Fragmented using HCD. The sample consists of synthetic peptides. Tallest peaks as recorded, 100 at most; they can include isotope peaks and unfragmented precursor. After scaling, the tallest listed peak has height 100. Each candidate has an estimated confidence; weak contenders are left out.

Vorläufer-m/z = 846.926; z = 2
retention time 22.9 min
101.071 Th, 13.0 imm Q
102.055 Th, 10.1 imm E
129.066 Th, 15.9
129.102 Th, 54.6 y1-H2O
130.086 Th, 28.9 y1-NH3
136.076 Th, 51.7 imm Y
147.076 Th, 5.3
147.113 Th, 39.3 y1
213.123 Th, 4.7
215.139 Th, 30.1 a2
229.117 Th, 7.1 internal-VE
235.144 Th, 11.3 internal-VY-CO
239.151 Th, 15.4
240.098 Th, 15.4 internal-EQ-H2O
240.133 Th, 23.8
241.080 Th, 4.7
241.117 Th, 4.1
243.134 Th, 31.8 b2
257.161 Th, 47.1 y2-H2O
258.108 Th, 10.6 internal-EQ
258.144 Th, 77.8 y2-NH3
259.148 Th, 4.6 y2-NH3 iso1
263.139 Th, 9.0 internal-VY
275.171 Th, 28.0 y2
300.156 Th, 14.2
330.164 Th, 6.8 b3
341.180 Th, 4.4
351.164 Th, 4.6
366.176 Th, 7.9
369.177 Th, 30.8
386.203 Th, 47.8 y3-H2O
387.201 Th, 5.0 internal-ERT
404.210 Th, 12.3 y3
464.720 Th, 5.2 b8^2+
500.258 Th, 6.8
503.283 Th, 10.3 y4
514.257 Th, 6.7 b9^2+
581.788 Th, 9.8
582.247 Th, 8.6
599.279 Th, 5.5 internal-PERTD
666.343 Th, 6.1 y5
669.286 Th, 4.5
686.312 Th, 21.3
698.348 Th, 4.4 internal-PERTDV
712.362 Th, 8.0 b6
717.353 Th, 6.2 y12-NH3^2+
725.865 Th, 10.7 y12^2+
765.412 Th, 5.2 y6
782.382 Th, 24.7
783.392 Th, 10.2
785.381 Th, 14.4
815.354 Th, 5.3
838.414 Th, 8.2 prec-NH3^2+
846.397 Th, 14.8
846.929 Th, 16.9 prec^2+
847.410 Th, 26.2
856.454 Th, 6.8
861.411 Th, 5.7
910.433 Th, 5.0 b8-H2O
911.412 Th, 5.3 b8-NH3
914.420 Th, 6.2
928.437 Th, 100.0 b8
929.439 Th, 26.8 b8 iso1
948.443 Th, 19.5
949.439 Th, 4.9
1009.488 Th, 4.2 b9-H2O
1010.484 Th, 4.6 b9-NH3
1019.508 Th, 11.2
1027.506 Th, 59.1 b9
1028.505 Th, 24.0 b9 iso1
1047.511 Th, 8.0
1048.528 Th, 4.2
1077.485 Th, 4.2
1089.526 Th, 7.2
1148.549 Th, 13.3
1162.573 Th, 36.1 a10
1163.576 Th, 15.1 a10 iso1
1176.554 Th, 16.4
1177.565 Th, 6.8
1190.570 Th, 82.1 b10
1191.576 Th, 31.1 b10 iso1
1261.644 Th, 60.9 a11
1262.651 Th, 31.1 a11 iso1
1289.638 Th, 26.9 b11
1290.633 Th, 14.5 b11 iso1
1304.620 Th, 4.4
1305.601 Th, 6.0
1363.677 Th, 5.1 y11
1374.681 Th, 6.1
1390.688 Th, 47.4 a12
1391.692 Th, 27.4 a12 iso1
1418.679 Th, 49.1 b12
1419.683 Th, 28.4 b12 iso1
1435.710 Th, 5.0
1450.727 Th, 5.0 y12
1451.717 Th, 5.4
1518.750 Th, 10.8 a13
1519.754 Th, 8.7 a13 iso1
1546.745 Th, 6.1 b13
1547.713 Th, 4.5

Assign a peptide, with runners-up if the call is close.
#1 IESPERTDVYVEQK: 99%

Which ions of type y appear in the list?
y1, y2, y3, y4, y5, y6, y11 and y12.

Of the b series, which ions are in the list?
b2, b3, b6, b8, b9, b10, b11, b12 and b13.

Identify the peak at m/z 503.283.
The peak at m/z 503.283 is the ion y4, which here means the last 4 residues (VEQK), charge 1+.